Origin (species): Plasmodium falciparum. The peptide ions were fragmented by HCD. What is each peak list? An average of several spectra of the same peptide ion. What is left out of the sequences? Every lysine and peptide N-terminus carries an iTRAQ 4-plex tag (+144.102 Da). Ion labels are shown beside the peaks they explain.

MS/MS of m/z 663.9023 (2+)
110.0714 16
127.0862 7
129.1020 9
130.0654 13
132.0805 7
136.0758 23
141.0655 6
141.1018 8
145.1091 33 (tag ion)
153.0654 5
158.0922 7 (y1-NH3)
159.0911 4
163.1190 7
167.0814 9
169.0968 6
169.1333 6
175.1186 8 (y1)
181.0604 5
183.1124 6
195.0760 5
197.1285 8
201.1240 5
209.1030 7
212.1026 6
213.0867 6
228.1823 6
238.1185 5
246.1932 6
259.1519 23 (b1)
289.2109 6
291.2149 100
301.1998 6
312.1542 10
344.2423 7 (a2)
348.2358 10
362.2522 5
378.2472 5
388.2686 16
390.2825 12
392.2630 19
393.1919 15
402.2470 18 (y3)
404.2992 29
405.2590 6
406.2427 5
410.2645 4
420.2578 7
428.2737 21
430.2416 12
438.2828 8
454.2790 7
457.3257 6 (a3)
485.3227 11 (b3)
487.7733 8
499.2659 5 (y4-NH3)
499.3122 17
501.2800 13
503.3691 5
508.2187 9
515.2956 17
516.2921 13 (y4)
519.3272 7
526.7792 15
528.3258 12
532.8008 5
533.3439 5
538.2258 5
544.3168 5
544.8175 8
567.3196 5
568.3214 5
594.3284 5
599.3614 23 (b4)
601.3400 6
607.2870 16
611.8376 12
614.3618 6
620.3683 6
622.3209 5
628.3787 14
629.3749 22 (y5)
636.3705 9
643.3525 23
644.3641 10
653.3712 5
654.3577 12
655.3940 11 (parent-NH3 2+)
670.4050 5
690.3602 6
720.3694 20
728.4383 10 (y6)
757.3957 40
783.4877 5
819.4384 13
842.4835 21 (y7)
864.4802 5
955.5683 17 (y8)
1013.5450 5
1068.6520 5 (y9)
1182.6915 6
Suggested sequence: NILNVLNNLR [0.99]
Modified residues: only the fixed ones | Elemental formula: C55[13C]3H103N18[15N]O16 | Bonds covered: 8 of 9 | Order taken from the database: N8-L9